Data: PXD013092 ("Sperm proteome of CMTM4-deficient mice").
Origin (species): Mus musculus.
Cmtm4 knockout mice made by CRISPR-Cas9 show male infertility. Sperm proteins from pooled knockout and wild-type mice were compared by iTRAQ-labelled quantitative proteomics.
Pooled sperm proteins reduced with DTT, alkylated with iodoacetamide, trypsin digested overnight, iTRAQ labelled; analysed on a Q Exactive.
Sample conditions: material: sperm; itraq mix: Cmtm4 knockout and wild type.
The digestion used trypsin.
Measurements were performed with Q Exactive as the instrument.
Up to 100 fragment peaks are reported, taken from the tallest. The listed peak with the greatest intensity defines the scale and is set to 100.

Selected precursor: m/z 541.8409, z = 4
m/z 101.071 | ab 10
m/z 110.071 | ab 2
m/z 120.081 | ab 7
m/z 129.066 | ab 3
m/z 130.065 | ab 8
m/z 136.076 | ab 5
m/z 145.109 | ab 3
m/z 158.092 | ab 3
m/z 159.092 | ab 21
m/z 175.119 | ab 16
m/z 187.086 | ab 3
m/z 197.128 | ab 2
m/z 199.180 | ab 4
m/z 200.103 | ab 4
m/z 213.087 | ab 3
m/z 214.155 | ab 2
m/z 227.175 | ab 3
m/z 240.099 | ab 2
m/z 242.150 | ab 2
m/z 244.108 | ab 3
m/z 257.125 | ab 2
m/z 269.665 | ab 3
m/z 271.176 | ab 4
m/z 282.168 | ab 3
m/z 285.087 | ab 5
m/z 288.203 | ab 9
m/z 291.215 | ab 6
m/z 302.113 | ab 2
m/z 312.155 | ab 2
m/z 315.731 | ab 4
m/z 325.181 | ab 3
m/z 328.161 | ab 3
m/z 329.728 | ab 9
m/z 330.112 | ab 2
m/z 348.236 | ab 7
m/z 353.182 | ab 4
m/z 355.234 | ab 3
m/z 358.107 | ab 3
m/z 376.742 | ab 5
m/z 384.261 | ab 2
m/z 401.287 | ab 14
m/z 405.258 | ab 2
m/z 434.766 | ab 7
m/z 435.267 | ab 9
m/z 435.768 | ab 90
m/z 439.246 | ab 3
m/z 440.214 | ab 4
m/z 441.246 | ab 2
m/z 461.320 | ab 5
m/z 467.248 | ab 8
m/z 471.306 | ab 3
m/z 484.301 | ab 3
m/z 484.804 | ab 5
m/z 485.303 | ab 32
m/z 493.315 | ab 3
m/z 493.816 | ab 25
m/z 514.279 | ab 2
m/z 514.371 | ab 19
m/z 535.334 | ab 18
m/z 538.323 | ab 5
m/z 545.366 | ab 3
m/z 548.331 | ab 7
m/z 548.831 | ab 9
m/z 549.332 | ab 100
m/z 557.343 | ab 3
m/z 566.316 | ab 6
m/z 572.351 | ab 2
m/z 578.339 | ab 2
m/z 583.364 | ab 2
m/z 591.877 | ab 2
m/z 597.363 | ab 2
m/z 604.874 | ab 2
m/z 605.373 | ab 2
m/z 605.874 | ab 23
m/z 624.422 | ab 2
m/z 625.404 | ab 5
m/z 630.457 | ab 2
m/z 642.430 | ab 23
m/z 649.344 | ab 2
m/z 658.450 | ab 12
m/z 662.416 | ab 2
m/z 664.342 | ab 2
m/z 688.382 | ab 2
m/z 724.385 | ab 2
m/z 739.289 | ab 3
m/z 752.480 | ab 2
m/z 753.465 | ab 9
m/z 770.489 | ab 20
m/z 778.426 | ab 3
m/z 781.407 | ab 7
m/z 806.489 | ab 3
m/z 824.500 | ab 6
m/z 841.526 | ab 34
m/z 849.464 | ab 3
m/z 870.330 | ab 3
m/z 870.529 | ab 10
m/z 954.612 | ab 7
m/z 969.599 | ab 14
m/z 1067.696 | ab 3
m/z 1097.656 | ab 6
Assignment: [iTRAQ4plex]-K[iTRAQ4plex]QLPDVQLLAQQLLLR
Reliability: 0.99
Modified residues: an iTRAQ 4-plex tag on the N-terminus and an iTRAQ 4-plex tag on K1
Calculated monoisotopic mass: 2163.3347 Da
Precursor mass error: -0.1 ppm
Backbone bonds with an ion: 13 of 15
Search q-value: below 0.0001
Source protein: Prostaglandin G/H synthase 1 (Ptgs1, P22437)
Location: 171-186
Protein's organism: Mus musculus
Neutral mass: 2163.334 Da
Order taken from the database: K1-Q2, P4-D5
Peak labels:
  549.332 b7^2
  435.768 b5^2
  841.526 y7
  485.303 b6^2
  642.430 y5
  605.874 b8^2
  770.489 y6
  514.371 y4
  175.119 y1
  401.287 y3
  969.599 b6
  658.450 b3
  101.071 imm(Q)
  870.529 b5
  329.728 b3^2
  288.203 y2
  753.465 y6-NH3
  954.612 y8
  1097.656 b7
  824.500 y7-NH3
  625.404 y5-NH3
  271.176 y2-NH3
  199.180 internal-LL-CO
  200.103 internal-AQ
  440.214 internal-PDVQ
  227.175 internal-LL
  213.087 internal-PD
  545.366 b2
  328.161 internal-AQQ
  1067.696 y9
  145.109 cleaved tag
  158.092 y1-NH3
  355.234 internal-QLL
  242.150 internal-QL
  214.155 internal-QL-CO
  257.125 internal-QQ
  662.416 b9^2
  312.155 internal-PDV
  630.457 a3
  441.246 internal-LAQQ
  597.363 b8-NH3^2
  384.261 y3-NH3